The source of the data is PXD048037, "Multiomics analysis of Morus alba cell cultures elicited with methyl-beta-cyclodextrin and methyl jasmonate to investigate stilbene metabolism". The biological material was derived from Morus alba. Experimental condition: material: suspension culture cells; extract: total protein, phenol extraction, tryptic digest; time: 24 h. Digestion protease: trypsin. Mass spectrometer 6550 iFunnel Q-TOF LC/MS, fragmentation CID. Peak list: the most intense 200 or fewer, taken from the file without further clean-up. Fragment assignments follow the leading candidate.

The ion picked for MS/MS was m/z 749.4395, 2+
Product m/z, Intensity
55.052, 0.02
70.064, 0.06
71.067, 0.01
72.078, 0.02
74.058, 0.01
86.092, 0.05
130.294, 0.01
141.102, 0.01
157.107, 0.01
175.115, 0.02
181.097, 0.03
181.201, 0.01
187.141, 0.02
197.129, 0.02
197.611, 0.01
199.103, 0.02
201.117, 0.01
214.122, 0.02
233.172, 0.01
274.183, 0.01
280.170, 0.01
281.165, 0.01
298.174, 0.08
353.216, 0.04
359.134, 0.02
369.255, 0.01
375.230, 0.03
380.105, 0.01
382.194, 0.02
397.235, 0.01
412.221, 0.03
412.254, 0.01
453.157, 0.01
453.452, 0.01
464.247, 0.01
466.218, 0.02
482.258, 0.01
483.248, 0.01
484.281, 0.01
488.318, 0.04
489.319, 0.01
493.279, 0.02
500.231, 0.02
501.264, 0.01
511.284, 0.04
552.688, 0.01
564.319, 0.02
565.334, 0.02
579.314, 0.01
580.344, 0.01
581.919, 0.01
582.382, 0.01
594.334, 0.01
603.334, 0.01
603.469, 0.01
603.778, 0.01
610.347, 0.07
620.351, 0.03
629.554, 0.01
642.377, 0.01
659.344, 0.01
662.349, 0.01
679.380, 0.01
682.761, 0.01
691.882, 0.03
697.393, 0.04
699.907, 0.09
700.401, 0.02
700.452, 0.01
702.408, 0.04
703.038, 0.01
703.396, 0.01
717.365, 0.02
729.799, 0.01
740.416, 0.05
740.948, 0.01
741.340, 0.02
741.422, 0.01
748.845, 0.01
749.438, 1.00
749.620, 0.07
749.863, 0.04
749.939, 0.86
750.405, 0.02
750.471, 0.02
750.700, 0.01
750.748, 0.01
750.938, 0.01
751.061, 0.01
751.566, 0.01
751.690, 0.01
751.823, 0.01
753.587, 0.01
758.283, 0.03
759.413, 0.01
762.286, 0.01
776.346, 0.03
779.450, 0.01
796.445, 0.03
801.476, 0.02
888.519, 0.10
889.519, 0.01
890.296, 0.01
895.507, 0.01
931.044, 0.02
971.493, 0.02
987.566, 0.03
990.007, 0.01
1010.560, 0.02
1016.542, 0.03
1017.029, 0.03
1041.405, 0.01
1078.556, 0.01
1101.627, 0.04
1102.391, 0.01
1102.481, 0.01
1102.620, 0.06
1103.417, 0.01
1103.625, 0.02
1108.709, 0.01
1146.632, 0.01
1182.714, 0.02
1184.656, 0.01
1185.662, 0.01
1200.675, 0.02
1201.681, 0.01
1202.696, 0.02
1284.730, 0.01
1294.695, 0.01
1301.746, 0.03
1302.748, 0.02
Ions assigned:
* 175.115 = y1 +R
* 274.183 = y2 +V
* 375.230 = y3 +T
* 488.318 = y4 +L
* 603.334 = y5 +D
* 702.408 = y6 +V
* 801.476 = y7 +V
* 888.519 = y8 +S
* 987.566 = y9 +V
* 1101.627 = y10 +N
* 1200.675 = y11 +V
* 1301.746 = y12 +T
* 699.907 = y13++ +P
* 197.129 = b2 +VP
* 298.174 = b3 +T
* 397.235 = b4 +V
* 511.284 = b5 +N
* 610.347 = b6 +V
* 697.393 = b7 +S
* 796.445 = b8 +V
* 895.507 = b9 +V
* 1010.560 = b10 +D
* 157.107 = y1-H2O
* 1284.730 = y12-NH3
* 642.377 = y12-H2O++
* 280.170 = b3-H2O
* 493.279 = b5-H2O
* 679.380 = b7-H2O
* 740.416 = p-H2O++
* 70.064 = imm P
* 72.078 = imm V
* 74.058 = imm T
* 489.319 = y4 M+1
* 889.519 = y8 M+1
* 1201.681 = y11 M+1
* 1302.748 = y12 M+1
Assignment: VPTVNVSVVDLTVR, high
Molecular formula: C66H116N18O21
Calculated monoisotopic mass: 1496.8562 Da
Share of listed intensity explained: 25%
Protein: glyceraldehyde-3-phosphate dehydrogenase (phosphorylating) (g3pdh, A0A1S6PVK8)
Protein positions: 65-78
Observed mass: 1496.864 Da
Order not fixed by the main ion series: none